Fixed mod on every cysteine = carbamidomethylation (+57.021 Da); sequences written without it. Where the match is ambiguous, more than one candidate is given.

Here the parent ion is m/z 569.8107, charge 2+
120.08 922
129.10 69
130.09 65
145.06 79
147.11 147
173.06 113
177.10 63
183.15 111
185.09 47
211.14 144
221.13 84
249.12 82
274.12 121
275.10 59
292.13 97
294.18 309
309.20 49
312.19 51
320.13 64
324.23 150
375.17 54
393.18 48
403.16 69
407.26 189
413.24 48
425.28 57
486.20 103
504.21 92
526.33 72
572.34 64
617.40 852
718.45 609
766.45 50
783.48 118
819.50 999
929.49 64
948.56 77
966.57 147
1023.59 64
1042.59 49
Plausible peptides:
1) N(+0.98)GFTTPLLFK - 99%
Theoretical neutral mass: 1137.6070 Da
Mass error: -0.1 ppm
Matched intensity: 86%
Observed mass: 1137.607 Da
Order not fixed by the main ion series: P6-L7
Ion assignments:
- 120.08: Imm-F
- 129.10: y1-H2O+
- 130.09: y1-NH3+
- 145.06: a2+
- 147.11: y1+
- 173.06: b2+
- 183.15: internal-PL-CO
- 211.14: internal-PL
- 221.13: internal-FT-CO
- 249.12: internal-FT
- 292.13: a3+
- 294.18: y2+
- 309.20: y5++
- 312.19: internal-TPL
- 320.13: b3+
- 324.23: internal-PLL
- 403.16: b4-H2O+
- 407.26: y3+
- 413.24: internal-TTPL
- 425.28: internal-TPLL
- 504.21: b5-H2O+
- 617.40: y5+
- 718.45: y6+
- 819.50: y7+
- 948.56: y8-H2O+
- 966.57: y8+
- 1023.59: y9+

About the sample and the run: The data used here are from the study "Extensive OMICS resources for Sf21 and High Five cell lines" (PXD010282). Species listed for the study: Spodoptera frugiperda and Trichoplusia ni. The sample: strain: High Five; material: cells; extract: tryptic peptides, high pH reversed-phase prefractionated; method: MaxQuant Andromeda peak list, HCD FTMS. Digestion enzyme: trypsin. Peaks come from MaxQuant's processed lists, in which most multiply charged fragments are given as 1+.